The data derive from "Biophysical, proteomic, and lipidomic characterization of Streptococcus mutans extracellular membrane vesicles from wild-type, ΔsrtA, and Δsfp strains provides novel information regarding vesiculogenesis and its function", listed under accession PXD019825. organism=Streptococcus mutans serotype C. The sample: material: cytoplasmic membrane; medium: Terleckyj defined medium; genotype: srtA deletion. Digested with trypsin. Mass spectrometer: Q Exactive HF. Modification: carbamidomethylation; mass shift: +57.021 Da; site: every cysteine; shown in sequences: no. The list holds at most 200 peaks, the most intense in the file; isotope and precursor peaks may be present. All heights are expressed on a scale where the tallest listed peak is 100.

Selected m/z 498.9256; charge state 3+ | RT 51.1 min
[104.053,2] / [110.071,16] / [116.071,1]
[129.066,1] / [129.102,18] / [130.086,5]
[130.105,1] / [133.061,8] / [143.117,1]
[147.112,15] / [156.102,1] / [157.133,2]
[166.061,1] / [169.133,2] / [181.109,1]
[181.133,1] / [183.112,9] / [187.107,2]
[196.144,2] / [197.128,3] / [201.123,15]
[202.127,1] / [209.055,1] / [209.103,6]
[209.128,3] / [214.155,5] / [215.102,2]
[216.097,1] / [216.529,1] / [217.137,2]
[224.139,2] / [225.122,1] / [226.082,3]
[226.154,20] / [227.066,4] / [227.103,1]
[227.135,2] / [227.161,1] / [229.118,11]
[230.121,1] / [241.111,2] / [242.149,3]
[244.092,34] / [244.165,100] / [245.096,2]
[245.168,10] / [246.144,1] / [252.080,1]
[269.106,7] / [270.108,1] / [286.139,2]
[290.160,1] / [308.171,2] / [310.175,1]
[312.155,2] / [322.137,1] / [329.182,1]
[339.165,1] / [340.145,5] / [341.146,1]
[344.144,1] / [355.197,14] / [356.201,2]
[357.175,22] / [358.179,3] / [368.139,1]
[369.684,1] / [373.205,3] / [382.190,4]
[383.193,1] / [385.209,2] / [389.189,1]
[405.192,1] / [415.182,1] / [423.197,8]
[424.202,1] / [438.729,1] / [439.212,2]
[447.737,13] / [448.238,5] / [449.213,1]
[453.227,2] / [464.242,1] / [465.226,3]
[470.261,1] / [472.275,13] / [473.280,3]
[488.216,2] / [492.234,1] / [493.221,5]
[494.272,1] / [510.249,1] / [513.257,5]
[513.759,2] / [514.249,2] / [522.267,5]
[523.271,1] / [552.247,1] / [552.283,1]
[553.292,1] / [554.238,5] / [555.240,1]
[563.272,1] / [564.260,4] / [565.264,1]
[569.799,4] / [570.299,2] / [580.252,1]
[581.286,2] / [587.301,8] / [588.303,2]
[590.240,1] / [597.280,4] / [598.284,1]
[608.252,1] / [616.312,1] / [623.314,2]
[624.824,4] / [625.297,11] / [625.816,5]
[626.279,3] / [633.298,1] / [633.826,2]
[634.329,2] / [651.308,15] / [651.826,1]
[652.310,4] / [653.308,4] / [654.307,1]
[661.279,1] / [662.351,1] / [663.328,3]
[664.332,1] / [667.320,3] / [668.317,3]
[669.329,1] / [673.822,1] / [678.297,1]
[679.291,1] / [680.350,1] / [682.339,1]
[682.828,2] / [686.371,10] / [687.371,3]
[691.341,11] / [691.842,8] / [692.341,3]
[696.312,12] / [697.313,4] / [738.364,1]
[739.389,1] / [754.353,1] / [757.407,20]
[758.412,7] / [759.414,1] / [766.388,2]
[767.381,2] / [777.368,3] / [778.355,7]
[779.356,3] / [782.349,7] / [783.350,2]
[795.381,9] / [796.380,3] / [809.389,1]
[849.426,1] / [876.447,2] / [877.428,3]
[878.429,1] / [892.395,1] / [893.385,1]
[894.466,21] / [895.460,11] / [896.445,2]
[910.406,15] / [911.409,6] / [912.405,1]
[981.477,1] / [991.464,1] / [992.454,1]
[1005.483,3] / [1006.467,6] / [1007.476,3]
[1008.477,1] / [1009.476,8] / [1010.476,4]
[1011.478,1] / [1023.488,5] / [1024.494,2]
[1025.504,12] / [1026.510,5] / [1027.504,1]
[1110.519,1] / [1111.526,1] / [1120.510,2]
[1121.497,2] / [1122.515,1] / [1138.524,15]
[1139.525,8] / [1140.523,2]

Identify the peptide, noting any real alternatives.
IDQLMHAVDVEPK
Certainty: almost certain, 99%

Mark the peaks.
y2	244.165
int. DQ	244.092
b3	357.175
y8	894.466
y7	757.407
y2-H2O	226.154
y1-H2O	129.102
H immonium	110.071
a2	201.123
y1	147.112
y3-H2O	355.197
y4	472.275
y8^2	447.737
y9	1025.504
b2	229.118
y12^2	691.341
y2+i	245.168
y6	686.371
y12^2+i	691.842
int. HAVD	423.197
y5	587.301
int. MH	269.106
y7+i	758.412
b9-NH3	1006.467
int. HA	209.103
int. MHA	340.145
y8^2+i	448.238
b9	1023.488
y9+i	1026.510
y1-NH3	130.086
y9^2	513.257
int. QL-CO	214.155
int. LMH	382.190
y11-H2O^2	624.824
y10^2	569.799
y3	373.205
b9-NH3+i	1007.476
b9-H2O	1005.483
int. QL	242.149
y4+i	473.280
y6+i	687.371
b3+i	358.179
y12^2+2i	692.341
y8-H2O	876.447
y10^2+i	570.299
int. HAV	308.171
int. MH-CO	241.111
M immonium	104.053
b9+i	1024.494
y3-H2O+i	356.201
int. DQ+i	245.096
int. DQLM	488.216
y11^2	633.826
y9^2+i	513.759
y5+i	588.303
int. VD	215.102
y2-NH3	227.135
y3^2	187.107
int. LMHA	453.227
int. AVD	286.139
int. MHAV	439.212
int. AVDV	385.209
y12-NH3^2	682.828
y11^2+i	634.329
int. QLMH	510.249
y12-H2O^2	682.339
a2+i	202.127
int. DQ-CO	216.097
a3	329.182
b3-H2O	339.165
b7	809.389
y7-H2O	739.389
b9-NH3+2i	1008.477
int. HAVD+i	424.202
int. MH+i	270.108
int. DVE	344.144
b2+i	230.121
y8-H2O^2	438.729
int. HA-CO	181.109
int. LMH+i	383.193
y9+2i	1027.504
b4	470.261
b6	738.364
b6^2	369.684
y7+2i	759.414
int. EP	227.103
y1-H2O+i	130.105
int. MHA+i	341.146

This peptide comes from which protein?
Aldehyde-alcohol dehydrogenase (adhE, A0AAX1K2M4), residues 829 to 841.

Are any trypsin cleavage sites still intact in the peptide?
No.

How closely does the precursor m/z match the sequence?
Theoretical m/z 498.9255; mass error +0.1 ppm.

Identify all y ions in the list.
y1, y2, y3, y4, y5, y6, y7, y8, y9, y10, y11 and y12.